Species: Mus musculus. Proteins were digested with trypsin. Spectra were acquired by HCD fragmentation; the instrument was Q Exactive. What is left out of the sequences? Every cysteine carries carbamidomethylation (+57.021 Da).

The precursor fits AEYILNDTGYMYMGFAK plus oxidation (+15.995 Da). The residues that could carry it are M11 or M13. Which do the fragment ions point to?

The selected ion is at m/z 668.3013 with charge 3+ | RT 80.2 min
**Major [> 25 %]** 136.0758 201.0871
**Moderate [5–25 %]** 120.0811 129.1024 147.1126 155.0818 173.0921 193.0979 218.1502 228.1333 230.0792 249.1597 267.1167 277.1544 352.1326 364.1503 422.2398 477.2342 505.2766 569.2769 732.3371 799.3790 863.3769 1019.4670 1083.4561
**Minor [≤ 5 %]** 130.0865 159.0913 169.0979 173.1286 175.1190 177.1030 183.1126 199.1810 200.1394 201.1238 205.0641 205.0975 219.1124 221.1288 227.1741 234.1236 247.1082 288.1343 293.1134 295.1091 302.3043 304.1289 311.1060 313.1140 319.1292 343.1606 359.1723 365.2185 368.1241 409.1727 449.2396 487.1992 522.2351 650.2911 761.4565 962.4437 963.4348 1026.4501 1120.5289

The location is M13: AEYILNDTGYMYM[+15.9949]GFAK. Checked against y5 at 569.2769 and y6 at 732.3371: M13 fits, no fit for M11.

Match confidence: confident
Annotation: 120.0811 imm F | 129.1024 y1-H2O | 130.0865 y1-NH3 | 136.0758 imm Y | 147.1126 y1 | 173.0921 a2 | 177.1030 internal GF-CO | 183.1126 y3(2+) | 199.1810 internal IL-CO | 200.1394 y2-H2O | 201.0871 b2 | 201.1238 y2-NH3 | 205.0641 internal M[+15.9949]G | 205.0975 internal GF | 218.1502 y2 | 219.1124 internal FA | 227.1741 internal IL | 228.1333 internal LN | 230.0792 internal ND | 249.1597 internal YI-CO | 267.1167 internal YM-CO | 277.1544 internal YI | 293.1134 internal EY | 295.1091 internal YM | 311.1060 internal YM[+15.9949] | 343.1606 internal LND | 352.1326 internal GYM | 364.1503 b3 | 365.2185 y3 | 422.2398 y4 | 449.2396 a4 | 477.2342 b4 | 505.2766 y5-CH4SO | 569.2769 y5 | 732.3371 y6 | 799.3790 y7-CH4SO | 863.3769 y7 | 962.4437 y8-CH4SO | 1019.4670 y9-CH4SO | 1026.4501 y8 | 1083.4561 y9